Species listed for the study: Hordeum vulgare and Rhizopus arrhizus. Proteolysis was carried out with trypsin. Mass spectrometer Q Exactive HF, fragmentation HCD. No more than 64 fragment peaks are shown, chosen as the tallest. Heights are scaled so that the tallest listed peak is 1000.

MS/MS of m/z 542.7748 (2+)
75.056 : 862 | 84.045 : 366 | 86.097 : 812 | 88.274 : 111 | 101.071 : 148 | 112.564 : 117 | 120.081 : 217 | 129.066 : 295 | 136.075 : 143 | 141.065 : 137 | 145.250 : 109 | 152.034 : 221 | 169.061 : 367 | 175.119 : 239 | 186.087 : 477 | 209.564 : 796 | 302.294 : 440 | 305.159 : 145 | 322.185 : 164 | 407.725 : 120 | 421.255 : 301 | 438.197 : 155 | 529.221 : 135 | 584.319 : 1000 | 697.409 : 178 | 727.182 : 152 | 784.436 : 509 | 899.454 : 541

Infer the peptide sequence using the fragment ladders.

The precursor m/z of 542.7748 at charge 2+ translates to a neutral mass of 1083.535 Da.

With water plus a proton (19.018) as the starting point, the y ladder from the C-terminus reads:
y1 175.119: +156.101 = R
y2 322.185: +147.066 = F
y3 421.255: +99.070 = V
y4 584.319: +163.064 = Y
y5 697.409: +113.090 = L/I
y6 784.436: +87.027 = S
y7 899.454: +115.018 = D
Taking the last y ion from MH+ leaves 185.09 = a gap, perhaps A + N, or G + Q

Putting the steps together: (185.09 Da)DSLYVFR. This is not a full sequence. Any L could be I.

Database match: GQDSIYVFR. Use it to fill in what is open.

Gap 185.09 -> GQ (185.080)
The whole peptide comes to 1083.535 Da, against 1083.535 measured.

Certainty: 99%
Peak annotations: y4+ at 584.319, immonium L/I at 86.097, y7+ at 899.454, y6+ at 784.436, b2+ at 186.087, b2-NH3+ at 169.061, immonium Q-NH3 at 84.045, y3+ at 421.255, y1+ at 175.119, immonium F at 120.081, y5+ at 697.409, y2+ at 322.185, immonium Q at 101.071, y2-NH3+ at 305.159, immonium Y at 136.075